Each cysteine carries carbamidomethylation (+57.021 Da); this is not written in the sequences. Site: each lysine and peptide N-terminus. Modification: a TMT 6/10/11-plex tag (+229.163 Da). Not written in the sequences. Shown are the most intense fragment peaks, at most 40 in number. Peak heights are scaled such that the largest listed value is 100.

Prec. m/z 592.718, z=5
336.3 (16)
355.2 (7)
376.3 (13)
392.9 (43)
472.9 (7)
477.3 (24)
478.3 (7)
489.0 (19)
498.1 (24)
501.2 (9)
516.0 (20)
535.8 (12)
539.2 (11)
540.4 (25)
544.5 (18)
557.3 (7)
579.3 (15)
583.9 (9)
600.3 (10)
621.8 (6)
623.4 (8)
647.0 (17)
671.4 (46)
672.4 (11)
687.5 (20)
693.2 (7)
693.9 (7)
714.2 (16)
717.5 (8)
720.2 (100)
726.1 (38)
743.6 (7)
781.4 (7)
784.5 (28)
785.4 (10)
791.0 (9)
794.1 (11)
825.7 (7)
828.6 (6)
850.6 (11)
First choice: ASLVALPEQTASEEET[+79.9663]PPPLLTK - likely; alternatively ASLVALPEQTASEEETPPPLLT[+79.9663]K - long shot; alternatively ASLVALPEQT[+79.9663]ASEEETPPPLLTK - long shot
Protein match: Apoptotic chromatin condensation inducer in the nucleus (ACIN1, Q9UKV3)
Peak assignments for the leading candidate: b5 = 671.4; b6++ = 392.9; b6 = 784.5; y2 = 477.3; b11-H2O++ = 647.0; y1 = 376.3; b5 M+1 = 672.4; b4 = 600.3; b6 M+1 = 785.4; b3 = 501.2; y10++ = 717.5; y2 M+1 = 478.3; b14++ = 828.6

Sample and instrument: The biological source of the sample is Homo sapiens. Enzyme: trypsin. Spectra were acquired by CID fragmentation; the instrument was Orbitrap Fusion Lumos. The fragment scans are low resolution (about ±0.5 m/z).